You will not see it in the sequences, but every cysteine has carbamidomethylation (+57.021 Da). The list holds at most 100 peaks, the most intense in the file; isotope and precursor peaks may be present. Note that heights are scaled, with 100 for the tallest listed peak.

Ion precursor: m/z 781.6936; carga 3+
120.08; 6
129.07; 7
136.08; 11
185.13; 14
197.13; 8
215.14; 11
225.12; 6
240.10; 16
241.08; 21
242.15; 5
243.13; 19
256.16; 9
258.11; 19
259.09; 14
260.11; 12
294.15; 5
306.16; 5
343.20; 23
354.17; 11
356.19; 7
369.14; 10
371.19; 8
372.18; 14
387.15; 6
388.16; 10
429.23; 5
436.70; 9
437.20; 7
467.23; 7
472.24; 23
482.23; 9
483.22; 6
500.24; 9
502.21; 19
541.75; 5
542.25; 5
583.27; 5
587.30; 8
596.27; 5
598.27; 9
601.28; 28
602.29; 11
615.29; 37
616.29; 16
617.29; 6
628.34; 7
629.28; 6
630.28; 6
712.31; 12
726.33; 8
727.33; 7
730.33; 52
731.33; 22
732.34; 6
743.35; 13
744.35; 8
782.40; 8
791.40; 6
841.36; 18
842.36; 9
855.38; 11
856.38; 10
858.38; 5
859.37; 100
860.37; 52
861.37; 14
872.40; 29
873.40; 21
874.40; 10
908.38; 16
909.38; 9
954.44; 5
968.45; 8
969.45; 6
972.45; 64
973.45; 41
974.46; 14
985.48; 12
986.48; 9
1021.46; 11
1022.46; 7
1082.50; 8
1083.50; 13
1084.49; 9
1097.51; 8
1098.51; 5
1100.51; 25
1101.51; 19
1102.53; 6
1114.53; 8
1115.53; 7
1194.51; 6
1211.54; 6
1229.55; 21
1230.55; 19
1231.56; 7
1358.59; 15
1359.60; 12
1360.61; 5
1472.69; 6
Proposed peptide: MQQNIQELEEQLEEEESAR(+10)
Posterior probability: 99%
Other candidates: n/a
Elemental formula: C88[13C]6H153N23[15N]4O40S
Precursor mass error: +0.8 ppm
Share of listed intensity explained: 85%
Cleavages seen: 17 of 18
Species: Homo sapiens
Peak identities: 185.13 -> y1, 215.14 -> internal EL-CO, 225.12 -> internal EL-H2O, 240.10 -> internal QE-H2O, 241.08 -> internal EE-H2O, 242.15 -> internal IQ, 243.13 -> internal EL, 256.16 -> y2, 258.11 -> internal QE, 259.09 -> internal EE, 260.11 -> b2, 343.20 -> y3, 354.17 -> internal ELE-H2O, 356.19 -> internal QNI, 369.14 -> internal EEQ-H2O, 372.18 -> internal ELE, 387.15 -> internal EEQ, 388.16 -> b3, 472.24 -> y4, 500.24 -> internal QELE, 502.21 -> b4, 541.75 -> y9-H2O^2+, 542.25 -> y9-NH3^2+, 583.27 -> y5-H2O, 587.30 -> a5, 598.27 -> b5-NH3, 601.28 -> y5, 602.29 -> y5 M+1, 615.29 -> b5, 616.29 -> b5 M+1, 617.29 -> b5 M+2, 712.31 -> y6-H2O, 726.33 -> b6-NH3, 727.33 -> b6-NH3 M+1, 730.33 -> y6, 731.33 -> y6 M+1, 743.35 -> b6, 841.36 -> y7-H2O, 842.36 -> y7-H2O M+1, 855.38 -> b7-NH3, 856.38 -> b7-NH3 M+1, 859.37 -> y7, 860.37 -> y7 M+1, 861.37 -> y7 M+2, 872.40 -> b7, 873.40 -> b7 M+1, 874.40 -> b7 M+2, 954.44 -> y8-H2O, 968.45 -> b8-NH3, 969.45 -> b8-NH3 M+1, 972.45 -> y8, 973.45 -> y8 M+1, 974.46 -> y8 M+2, 985.48 -> b8, 986.48 -> b8 M+1, 1082.50 -> y9-H2O, 1083.50 -> y9-NH3, 1084.49 -> y9-NH3 M+1, 1097.51 -> b9-NH3, 1098.51 -> b9-NH3 M+1, 1100.51 -> y9, 1101.51 -> y9 M+1, 1102.53 -> y9 M+2, 1114.53 -> b9, 1115.53 -> b9 M+1, 1211.54 -> y10-H2O, 1229.55 -> y10, 1230.55 -> y10 M+1, 1231.56 -> y10 M+2, 1358.59 -> y11, 1359.60 -> y11 M+1, 1360.61 -> y11 M+2

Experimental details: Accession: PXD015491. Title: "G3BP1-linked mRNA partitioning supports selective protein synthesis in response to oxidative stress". The sample was sourced from Homo sapiens. The sample: strain: PC-3; material: cells; extract: streptavidin pull-down of APEX-biotinylated proteins; silac mix: light empty-vector APEX control and heavy APEX-G3BP1. Proteolysis: trypsin. MS instrument: Orbitrap Fusion Lumos | fragmentation: HCD.